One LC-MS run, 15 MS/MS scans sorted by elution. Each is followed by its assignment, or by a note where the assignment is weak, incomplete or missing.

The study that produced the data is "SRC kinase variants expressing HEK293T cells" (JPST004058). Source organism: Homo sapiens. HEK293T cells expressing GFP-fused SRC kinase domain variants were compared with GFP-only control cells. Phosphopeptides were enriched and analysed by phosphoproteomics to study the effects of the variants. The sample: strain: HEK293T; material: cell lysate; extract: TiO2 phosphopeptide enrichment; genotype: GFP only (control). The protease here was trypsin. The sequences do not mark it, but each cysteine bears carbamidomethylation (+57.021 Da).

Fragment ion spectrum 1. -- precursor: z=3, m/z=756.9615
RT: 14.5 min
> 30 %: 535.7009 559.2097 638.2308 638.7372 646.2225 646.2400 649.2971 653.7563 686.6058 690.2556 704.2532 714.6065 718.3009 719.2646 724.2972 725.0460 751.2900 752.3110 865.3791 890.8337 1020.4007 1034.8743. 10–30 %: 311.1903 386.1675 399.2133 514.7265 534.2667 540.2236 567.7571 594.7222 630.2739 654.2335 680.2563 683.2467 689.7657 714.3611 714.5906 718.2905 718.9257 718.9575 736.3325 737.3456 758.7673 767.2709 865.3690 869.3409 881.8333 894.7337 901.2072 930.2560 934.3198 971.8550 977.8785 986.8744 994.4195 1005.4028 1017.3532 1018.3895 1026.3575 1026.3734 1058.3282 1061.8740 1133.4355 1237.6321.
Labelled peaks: 724.2972 [precursor-H3PO4+++], 751.2900 [precursor-NH3+++], 690.2556 [y17+++], 646.2400 [b6-NH3], 653.7563 [b12-H3PO4++], 649.2971 [y5], 638.7372 [b11++ isotope], 1034.8743 [y17++], 890.8337 [y15++], 559.2097 [b5-NH3], 719.2646 [y18+++], 638.2308 [b11++], 594.7222 [b10++], 1061.8740 [b18++], 718.2905 [b13-H3PO4++], 994.4195 [y8], 865.3690 [y7], 534.2667 [y4], 736.3325 [y6], 881.8333 [y15-H2O++], 1026.3575 [y17-NH3++], 767.2709 [b13++], 758.7673 [b13-NH3++]
Putative peptide: LSQCSSKDS(+79.97)DSEESDCNIK
Conf.: speculative
Other contenders: LSQCSSKDSDS(+79.97)EESDCNIK - speculative; LSQCS(+79.97)SKDSDSEESDCNIK - speculative; LSQCSS(+79.97)KDSDSEESDCNIK - speculative
Localization is not certain.

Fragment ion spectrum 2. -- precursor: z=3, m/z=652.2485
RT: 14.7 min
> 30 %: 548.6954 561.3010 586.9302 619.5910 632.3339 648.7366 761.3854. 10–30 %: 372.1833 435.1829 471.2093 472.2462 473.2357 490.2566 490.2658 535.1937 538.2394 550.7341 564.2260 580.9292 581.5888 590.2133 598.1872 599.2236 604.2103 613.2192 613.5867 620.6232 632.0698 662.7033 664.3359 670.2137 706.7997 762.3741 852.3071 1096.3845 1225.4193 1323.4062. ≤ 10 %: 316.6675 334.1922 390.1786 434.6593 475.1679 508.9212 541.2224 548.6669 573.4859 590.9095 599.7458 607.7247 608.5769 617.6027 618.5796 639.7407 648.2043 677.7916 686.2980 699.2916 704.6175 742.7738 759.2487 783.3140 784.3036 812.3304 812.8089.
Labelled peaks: 561.3010 [y5], 632.3339 [y6], 761.3854 [y7], 548.6954 [b10-H3PO4++], 648.7366 [b12-H3PO4++], 619.5910 [precursor-H3PO4+++], 473.2357 [y4-NH3], 1096.3845 [b10-H3PO4], 852.3071 [b8-H3PO4], 613.2192 [b11-H3PO4++], 472.2462 [y4-H2O], 1225.4193 [b11-H3PO4], 490.2658 [y4], 1323.4062 [b11], 670.2137 [b6], 372.1833 [y7-H2O++], 316.6675 [y6++]
Putative peptide: S(+79.97)KGDSDIS(+79.97)DEEAAQQSK
Conf.: fair
Other contenders: SKGDS(+79.97)DIS(+79.97)DEEAAQQSK - speculative; S(+79.97)KGDS(+79.97)DISDEEAAQQSK - speculative
Localization is not certain.

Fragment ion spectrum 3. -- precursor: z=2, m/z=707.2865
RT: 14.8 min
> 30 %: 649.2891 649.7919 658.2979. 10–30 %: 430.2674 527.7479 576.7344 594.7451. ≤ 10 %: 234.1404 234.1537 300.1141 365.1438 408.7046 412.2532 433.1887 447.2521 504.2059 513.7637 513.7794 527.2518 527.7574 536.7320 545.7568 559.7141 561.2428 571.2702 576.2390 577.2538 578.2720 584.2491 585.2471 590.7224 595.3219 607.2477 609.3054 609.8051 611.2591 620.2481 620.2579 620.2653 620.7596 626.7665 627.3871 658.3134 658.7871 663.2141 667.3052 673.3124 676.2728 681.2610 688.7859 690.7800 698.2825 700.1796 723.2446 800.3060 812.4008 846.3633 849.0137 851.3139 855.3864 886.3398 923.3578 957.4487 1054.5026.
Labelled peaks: 658.2979 [precursor-H3PO4++], 430.2674 [y4], 576.7344 [y9++], 527.7479 [y9-H3PO4++], 620.7596 [y10++ isotope], 620.2579 [y10++], 698.2825 [precursor-H2O++], 504.2059 [b5-H2O], 611.2591 [y10-H2O++], 585.2471 [b11-H3PO4++], 1054.5026 [y9-H3PO4], 957.4487 [y8-H3PO4], 590.7224 [b10++], 886.3398 [b8-H3PO4], 412.2532 [y4-H2O], 571.2702 [y10-H3PO4++], 627.3871 [y6-H3PO4]
Putative peptide: SSSPYS(+79.97)KS(+79.97)PVSK
Conf.: tentative
Other contenders: SSSPY(+79.97)SKS(+79.97)PVSK - speculative
Localization is not certain.

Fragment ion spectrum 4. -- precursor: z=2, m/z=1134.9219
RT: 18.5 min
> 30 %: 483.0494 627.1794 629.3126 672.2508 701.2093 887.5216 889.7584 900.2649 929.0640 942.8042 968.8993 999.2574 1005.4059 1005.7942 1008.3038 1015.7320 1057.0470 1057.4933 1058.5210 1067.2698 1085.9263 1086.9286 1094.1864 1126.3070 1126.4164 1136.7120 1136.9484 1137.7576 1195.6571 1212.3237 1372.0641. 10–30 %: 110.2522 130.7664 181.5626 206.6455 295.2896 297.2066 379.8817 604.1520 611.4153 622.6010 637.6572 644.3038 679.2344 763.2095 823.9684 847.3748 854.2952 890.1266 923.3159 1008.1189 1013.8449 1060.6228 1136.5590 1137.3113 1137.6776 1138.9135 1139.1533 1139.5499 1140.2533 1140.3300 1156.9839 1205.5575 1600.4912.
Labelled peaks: 1085.9263 [precursor-H3PO4++], 1126.4164 [precursor-NH3++], 1212.3237 [y9], 1057.4933 [b9], 629.3126 [b5], 900.2649 [y7-NH3], 1013.8449 [y16++]
Putative peptide: LEKEEEEGIS(+79.97)QES(+79.97)SEEEQ
Conf.: speculative
Other contenders: LEKEEEEGISQES(+79.97)S(+79.97)EEEQ - speculative; LEKEEEEGIS(+79.97)QESS(+79.97)EEEQ - speculative
Localization is not certain.

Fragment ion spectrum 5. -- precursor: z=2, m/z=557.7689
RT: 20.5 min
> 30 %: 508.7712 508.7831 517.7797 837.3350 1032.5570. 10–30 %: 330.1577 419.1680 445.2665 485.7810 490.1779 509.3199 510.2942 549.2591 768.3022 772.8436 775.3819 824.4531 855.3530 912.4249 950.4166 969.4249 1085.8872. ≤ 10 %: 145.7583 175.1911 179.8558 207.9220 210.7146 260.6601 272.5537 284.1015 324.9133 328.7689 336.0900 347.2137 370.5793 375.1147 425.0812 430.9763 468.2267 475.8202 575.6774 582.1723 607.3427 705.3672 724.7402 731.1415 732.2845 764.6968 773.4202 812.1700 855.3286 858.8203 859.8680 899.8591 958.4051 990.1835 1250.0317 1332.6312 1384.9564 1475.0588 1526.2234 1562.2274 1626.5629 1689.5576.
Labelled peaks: 837.3350 [b7-H2O], 508.7831 [precursor-H3PO4++], 419.1680 [b7-H2O++], 510.2942 [y4], 549.2591 [precursor-NH3++], 768.3022 [b6], 490.1779 [b4-H2O], 950.4166 [b8-H2O], 773.4202 [y7-H2O], 607.3427 [y5], 855.3286 [b7]
Putative peptide: RS(+79.97)PSPYSLK
Conf.: fair
Other contenders: RSPS(+79.97)PYSLK - speculative
Localization is not certain.

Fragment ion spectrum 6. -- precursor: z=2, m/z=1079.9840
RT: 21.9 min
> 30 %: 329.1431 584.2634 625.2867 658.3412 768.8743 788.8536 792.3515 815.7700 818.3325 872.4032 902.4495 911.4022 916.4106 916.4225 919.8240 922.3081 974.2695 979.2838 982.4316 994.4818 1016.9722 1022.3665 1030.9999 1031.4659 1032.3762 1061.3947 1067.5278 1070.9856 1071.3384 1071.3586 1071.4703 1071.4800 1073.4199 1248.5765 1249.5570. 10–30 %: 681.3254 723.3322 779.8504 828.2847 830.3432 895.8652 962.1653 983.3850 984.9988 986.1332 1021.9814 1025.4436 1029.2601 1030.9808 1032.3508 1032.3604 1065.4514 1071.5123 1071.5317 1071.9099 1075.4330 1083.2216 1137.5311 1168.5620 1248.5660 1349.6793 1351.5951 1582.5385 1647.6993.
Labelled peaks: 329.1431 [b4], 792.3515 [b9-H2O], 1030.9999 [precursor-H3PO4++], 911.4022 [b10], 1071.4703 [precursor-NH3++], 584.2634 [b7], 872.4032 [y16++], 902.4495 [y18-H3PO4++], 1070.9856 [precursor-H2O++], 658.3412 [y6], 779.8504 [y14-NH3++], 681.3254 [b8], 1248.5660 [y11]
Putative peptide: EGAASPAPETPQPTS(+79.97)PETSPK
Conf.: fair
Other contenders: EGAASPAPETPQPT(+79.97)SPETSPK - speculative; EGAASPAPET(+79.97)PQPTSPETSPK - speculative
Localization is not certain.

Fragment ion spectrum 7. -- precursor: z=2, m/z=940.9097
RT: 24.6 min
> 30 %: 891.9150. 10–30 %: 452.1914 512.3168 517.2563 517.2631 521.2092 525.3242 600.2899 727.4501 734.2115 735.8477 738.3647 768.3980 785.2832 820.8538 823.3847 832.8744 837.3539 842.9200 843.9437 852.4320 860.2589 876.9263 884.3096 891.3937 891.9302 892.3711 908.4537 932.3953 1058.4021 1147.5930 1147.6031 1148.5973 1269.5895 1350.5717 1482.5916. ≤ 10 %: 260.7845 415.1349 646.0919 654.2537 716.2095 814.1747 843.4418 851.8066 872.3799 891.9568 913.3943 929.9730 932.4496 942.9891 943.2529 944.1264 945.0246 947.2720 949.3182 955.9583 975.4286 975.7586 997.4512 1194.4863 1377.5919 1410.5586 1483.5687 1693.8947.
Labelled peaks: 891.9150 [precursor-H3PO4++], 734.2115 [b6], 512.3168 [y5-NH3], 823.3847 [y15-H3PO4++], 521.2092 [b5-H3PO4], 517.2631 [y9-NH3++], 932.3953 [precursor-NH3++], 452.1914 [b4], 727.4501 [y7], 1147.6031 [y10], 716.2095 [b6-H2O], 872.3799 [y15++]
Putative peptide: HAQDS(+79.97)DPRS(+79.97)PTLGIAR
Conf.: good

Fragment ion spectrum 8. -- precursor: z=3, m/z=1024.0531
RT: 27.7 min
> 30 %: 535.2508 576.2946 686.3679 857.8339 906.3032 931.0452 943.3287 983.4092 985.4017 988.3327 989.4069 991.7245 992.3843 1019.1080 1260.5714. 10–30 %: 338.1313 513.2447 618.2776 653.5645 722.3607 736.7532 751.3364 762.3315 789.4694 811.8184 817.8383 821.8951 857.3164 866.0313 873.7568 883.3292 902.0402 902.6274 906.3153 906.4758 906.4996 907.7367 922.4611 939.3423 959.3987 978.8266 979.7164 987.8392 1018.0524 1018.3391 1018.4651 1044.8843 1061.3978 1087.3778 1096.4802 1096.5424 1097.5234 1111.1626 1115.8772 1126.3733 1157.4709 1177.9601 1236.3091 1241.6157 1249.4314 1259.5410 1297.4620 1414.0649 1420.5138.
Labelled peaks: 906.3032 [y15++], 576.2946 [y5], 983.4092 [b9], 988.3327 [y16++ isotope], 513.2447 [b5-H2O], 1096.4802 [b10], 618.2776 [b6], 1259.5410 [b11], 1018.0524 [precursor-H2O+++], 1297.4620 [b22++], 978.8266 [y16-H2O++], 1126.3733 [b19++], 987.8392 [y16++], 338.1313 [int(SYS)], 1177.9601 [y20-H3PO4++], 857.3164 [y15-H3PO4++]
Putative peptide: RESTGSYSDLYPDSDDS(+79.97)S(+79.97)EDQVENSK
Conf.: speculative
Other contenders: RESTGSYSDLYPDS(+79.97)DDS(+79.97)SEDQVENSK - speculative; RESTGSYSDLYPDS(+79.97)DDSS(+79.97)EDQVENSK - speculative
Localization is not certain.

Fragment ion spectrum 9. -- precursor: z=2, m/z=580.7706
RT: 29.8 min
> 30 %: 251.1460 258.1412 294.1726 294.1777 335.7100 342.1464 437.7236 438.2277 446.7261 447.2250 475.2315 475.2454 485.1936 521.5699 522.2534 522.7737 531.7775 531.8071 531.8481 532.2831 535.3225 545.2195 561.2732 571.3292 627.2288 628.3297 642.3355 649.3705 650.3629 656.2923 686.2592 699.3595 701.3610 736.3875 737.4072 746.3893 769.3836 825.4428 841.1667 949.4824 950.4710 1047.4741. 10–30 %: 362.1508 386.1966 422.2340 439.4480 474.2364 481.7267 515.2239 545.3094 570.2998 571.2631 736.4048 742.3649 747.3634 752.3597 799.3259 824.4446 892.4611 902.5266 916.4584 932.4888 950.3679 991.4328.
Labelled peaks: 532.2831 [precursor-H3PO4++ isotope], 531.7775 [precursor-H3PO4++], 535.3225 [y4], 949.4824 [y9-H3PO4], 447.2250 [y8-H3PO4++ isotope], 446.7261 [y8-H3PO4++], 649.3705 [y5], 475.2454 [y9-H3PO4++], 294.1777 [y2], 769.3836 [b8-H3PO4], 515.2239 [y9-H2O++], 736.4048 [y6], 892.4611 [y8-H3PO4], 916.4584 [b9-H3PO4], 422.2340 [y3]
Putative peptide: LGS(+79.97)SSNLQFK
Conf.: fair
Other contenders: LGSS(+79.97)SNLQFK - speculative
Localization is not certain.

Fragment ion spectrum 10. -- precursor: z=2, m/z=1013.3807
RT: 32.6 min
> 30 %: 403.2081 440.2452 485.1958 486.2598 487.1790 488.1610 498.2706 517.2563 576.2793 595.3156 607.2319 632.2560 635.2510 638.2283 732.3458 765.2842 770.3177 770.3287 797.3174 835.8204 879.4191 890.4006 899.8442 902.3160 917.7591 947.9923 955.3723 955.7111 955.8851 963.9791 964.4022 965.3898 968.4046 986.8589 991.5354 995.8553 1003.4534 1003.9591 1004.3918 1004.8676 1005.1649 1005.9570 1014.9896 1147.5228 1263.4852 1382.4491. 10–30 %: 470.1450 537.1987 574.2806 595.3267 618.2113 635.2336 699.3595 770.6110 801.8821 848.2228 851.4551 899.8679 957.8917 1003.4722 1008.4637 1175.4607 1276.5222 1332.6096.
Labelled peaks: 732.3458 [y7], 955.8851 [y16++], 488.1610 [b4], 1004.8676 [precursor-NH3++], 964.4022 [precursor-H3PO4++], 1004.3918 [precursor-H2O++], 403.2081 [y3], 517.2563 [y4], 1008.4637 [y9], 635.2336 [b5], 574.2806 [y5], 1175.4607 [y10], 618.2113 [b5-NH3]
Putative peptide: DNEEFESS(+79.97)FESAGNMPR
Conf.: good
Other contenders: DNEEFES(+79.97)SFESAGNMPR - speculative
Localization is not certain.

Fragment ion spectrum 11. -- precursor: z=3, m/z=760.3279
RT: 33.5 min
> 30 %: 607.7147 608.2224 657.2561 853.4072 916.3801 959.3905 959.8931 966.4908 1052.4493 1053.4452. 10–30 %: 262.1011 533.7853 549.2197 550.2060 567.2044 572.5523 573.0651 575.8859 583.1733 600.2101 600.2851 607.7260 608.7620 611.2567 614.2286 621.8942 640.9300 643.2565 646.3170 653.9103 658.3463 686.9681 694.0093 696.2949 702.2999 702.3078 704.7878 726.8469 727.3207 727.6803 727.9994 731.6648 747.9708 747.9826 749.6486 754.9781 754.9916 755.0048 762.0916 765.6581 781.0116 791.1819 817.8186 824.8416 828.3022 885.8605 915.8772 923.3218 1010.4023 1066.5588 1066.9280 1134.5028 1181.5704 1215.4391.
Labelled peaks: 966.4908 [y8], 959.8931 [b17++ isotope], 853.4072 [y7], 657.2561 [b12++], 959.3905 [b17++], 1053.4452 [y19-NH3++], 607.7147 [b11++], 550.2060 [b10++], 262.1011 [int(SSS)], 885.8605 [b16++], 646.3170 [y11-NH3++], 600.2851 [b6-H2O], 727.6803 [precursor-H3PO4+++], 704.7878 [b13-H2O++], 1066.9280 [b19++]
Putative peptide: RSSSAEES(+79.97)GQDVLENTFSQK
Conf.: tentative
Other contenders: RSSS(+79.97)AEESGQDVLENTFSQK - speculative; RSS(+79.97)SAEESGQDVLENTFSQK - speculative; RS(+79.97)SSAEESGQDVLENTFSQK - speculative
Localization is not certain.

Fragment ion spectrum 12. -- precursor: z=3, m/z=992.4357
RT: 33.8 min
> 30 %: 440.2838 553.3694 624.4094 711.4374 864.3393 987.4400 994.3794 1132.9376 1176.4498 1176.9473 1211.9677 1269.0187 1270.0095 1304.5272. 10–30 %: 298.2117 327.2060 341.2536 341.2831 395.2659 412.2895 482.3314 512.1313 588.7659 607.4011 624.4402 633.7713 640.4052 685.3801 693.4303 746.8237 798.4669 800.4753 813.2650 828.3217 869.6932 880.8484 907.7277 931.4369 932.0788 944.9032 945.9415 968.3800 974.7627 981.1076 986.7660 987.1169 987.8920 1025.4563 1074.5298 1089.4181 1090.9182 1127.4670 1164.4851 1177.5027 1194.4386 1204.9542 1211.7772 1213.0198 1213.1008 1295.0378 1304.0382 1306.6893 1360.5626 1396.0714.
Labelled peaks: 1176.9473 [y20++ isotope], 1211.9677 [y21++], 440.2838 [b5], 624.4094 [b7], 1132.9376 [y19++], 1176.4498 [y20++], 553.3694 [b6], 711.4374 [b8], 1304.0382 [y23++], 986.7660 [precursor-NH3+++], 1089.4181 [y18++], 412.2895 [a5], 798.4669 [b9], 1295.0378 [y23-H2O++], 1360.5626 [y24++], 693.4303 [b8-H2O], 880.8484 [y14++], 828.3217 [y13-H2O++], 746.8237 [y12++], 633.7713 [y10++], 1396.0714 [y25++], 1127.4670 [y20-H3PO4++], 298.2117 [int(LAL)]
Putative peptide: LAALALASSENSSST(+79.97)PEECEEMSEKPK
Conf.: tentative
Other contenders: LAALALASSENSSS(+79.97)TPEECEEMSEKPK - speculative; LAALALASSENSSSTPEECEEMS(+79.97)EKPK - speculative; LAALALASSENSS(+79.97)STPEECEEMSEKPK - speculative
Localization is not certain.

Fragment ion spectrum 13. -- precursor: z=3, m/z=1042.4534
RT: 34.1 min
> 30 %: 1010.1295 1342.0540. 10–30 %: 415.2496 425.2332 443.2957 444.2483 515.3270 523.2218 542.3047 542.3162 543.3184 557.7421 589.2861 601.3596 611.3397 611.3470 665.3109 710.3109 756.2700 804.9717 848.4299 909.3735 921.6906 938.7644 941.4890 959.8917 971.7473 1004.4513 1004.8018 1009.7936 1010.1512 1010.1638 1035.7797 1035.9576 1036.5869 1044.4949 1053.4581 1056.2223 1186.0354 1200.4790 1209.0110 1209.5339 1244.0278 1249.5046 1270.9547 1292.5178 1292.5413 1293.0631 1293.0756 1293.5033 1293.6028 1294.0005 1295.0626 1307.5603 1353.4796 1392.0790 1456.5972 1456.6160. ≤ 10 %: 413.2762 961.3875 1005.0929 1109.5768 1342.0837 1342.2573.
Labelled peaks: 1342.0540 [y24++], 542.3162 [b5], 1292.5178 [y23++], 959.8917 [y17++], 589.2861 [y5], 425.2332 [b4-H2O], 1209.5339 [y10-H3PO4], 1200.4790 [y21++], 909.3735 [y16++], 756.2700 [y6], 1293.0631 [y24-H3PO4++], 1009.7936 [precursor-H3PO4+++], 941.4890 [b9], 611.3397 [b6-H2O], 1109.5768 [b11-H3PO4]
Putative peptide: TLEVVSPSQS(+79.97)VTGSAGHTPYYQS(+79.97)PTDEK
Conf.: speculative
Other contenders: TLEVVS(+79.97)PSQSVTGSAGHTPYYQS(+79.97)PTDEK - speculative; TLEVVSPSQSVTGSAGHT(+79.97)PYYQS(+79.97)PTDEK - speculative; TLEVVSPS(+79.97)QSVTGSAGHTPYYQS(+79.97)PTDEK - speculative
Localization is not certain.

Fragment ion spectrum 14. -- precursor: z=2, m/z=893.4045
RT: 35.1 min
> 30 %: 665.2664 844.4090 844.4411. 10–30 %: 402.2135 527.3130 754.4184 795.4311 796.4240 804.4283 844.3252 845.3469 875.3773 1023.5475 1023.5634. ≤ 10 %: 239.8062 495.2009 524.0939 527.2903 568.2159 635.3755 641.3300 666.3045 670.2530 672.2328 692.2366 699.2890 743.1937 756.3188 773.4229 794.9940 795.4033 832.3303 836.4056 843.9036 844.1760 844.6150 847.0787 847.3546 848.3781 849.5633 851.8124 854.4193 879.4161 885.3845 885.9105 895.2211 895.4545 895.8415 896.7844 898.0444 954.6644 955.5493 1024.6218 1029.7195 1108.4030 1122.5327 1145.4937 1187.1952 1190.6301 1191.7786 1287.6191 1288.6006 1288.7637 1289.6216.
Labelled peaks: 844.4090 [precursor-H3PO4++], 665.2664 [y5], 1023.5634 [b11-H3PO4], 754.4184 [b8], 527.2903 [b5], 641.3300 [b7], 847.3546 [y7-H3PO4], 1287.6191 [b13-H3PO4], 568.2159 [y4]
Putative peptide: ARGEIGGLSLS(+79.97)PS(+79.97)PER
Conf.: good

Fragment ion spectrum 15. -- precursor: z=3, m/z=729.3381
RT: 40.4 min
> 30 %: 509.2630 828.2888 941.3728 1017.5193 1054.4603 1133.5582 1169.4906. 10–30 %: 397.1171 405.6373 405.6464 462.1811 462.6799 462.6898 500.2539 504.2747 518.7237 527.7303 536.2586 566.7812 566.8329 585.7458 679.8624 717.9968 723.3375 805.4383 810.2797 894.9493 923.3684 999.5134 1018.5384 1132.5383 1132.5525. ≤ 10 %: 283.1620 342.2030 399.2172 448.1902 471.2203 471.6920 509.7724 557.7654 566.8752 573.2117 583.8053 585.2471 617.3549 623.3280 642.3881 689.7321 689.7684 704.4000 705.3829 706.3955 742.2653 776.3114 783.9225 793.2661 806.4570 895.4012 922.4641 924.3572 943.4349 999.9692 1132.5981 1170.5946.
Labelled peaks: 941.3728 [b9], 509.2630 [y9++], 1017.5193 [y9], 1133.5582 [y10 isotope], 828.2888 [b8], 1054.4603 [b10], 1169.4906 [b11], 1132.5525 [y10], 566.7812 [y10++], 810.2797 [b8-H2O], 462.6799 [b9-NH3++], 923.3684 [b9-H2O], 504.2747 [y4], 462.1811 [b9-H2O++], 679.8624 [y12++], 500.2539 [y9-H2O++], 518.7237 [b10-H2O++], 723.3375 [precursor-H2O+++], 805.4383 [y7], 999.5134 [y9-H2O], 405.6464 [b8-H2O++], 536.2586 [b11-H3PO4++], 527.7303 [b10++], 776.3114 [b15-H2O++], 623.3280 [y11++], 557.7654 [y10-H2O++], 617.3549 [y5], 924.3572 [b9-NH3], 342.2030 [int(LID)], 585.2471 [b11++], 704.4000 [y6]
Putative peptide: RGS(+79.97)GDTSSLIDPDTSLSELR
Conf.: tentative
Other contenders: RGSGDT(+79.97)SSLIDPDTSLSELR - tentative; RGSGDTS(+79.97)SLIDPDTSLSELR - speculative
Localization is not certain.